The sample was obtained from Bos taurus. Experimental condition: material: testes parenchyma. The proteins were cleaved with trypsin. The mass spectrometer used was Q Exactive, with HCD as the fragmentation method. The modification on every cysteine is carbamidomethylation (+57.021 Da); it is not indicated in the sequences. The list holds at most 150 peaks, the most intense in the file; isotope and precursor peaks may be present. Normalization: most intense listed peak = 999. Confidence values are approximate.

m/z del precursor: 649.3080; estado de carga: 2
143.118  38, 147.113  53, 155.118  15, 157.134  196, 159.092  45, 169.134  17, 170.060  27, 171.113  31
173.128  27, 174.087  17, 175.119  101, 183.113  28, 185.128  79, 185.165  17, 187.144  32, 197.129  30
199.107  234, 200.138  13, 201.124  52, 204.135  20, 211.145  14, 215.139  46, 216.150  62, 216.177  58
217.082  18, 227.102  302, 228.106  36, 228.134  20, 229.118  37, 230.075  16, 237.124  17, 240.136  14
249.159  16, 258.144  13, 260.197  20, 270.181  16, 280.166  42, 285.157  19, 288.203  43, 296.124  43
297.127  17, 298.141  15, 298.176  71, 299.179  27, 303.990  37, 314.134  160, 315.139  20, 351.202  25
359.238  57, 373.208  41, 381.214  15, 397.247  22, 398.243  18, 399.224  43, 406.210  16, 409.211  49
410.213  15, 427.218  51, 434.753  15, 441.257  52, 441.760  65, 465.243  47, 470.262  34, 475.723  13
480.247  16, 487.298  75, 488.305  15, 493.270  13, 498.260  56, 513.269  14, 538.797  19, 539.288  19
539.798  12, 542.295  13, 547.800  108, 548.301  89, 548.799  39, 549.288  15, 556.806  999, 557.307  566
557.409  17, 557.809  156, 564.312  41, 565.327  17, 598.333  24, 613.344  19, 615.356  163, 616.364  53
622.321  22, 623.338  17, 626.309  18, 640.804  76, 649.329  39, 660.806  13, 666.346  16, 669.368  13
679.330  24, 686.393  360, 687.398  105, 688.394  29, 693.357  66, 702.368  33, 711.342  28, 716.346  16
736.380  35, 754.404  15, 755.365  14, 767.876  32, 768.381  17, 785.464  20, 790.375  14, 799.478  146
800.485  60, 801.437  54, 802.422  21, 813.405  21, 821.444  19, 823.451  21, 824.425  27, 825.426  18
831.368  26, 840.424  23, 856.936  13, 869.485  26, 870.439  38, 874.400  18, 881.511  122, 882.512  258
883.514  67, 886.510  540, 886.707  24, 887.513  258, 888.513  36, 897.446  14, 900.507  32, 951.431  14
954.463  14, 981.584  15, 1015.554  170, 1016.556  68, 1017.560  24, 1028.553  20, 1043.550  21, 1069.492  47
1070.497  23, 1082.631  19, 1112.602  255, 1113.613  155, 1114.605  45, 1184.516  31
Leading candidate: LDDNFEVNFGK
Certainty: very likely
Modified residues: none
Bond coverage: 10 of 10
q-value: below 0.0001
Protein match: Vacuolar protein sorting 13 homolog C (VPS13C, E1BPX1)
Species: Bos taurus
Marked peaks: 147.113 [y1 +K], 204.135 [y2 +G], 351.202 [y3 +F], 465.243 [y4 +N], 564.312 [y5 +V], 693.357 [y6 +E], 840.424 [y7 +F], 954.463 [y8 +N], 1069.492 [y9 +D], 1184.516 [y10 +D], 229.118 [b2 +LD], 201.124 [a2], 1070.497 [y9 isotope]
Further peaks fit a co-eluting peptide: ALPESLAQQALR, charge 2, m/z 648.87; its peaks: 175.119 [y1], 185.128 [b2], 288.203 [y2], 359.238 [y3], 487.298 [y4], 615.356 [y5], 686.393 [y6], 799.478 [y7], 886.510 [y8], 1015.554 [y9], 1112.602 [y10]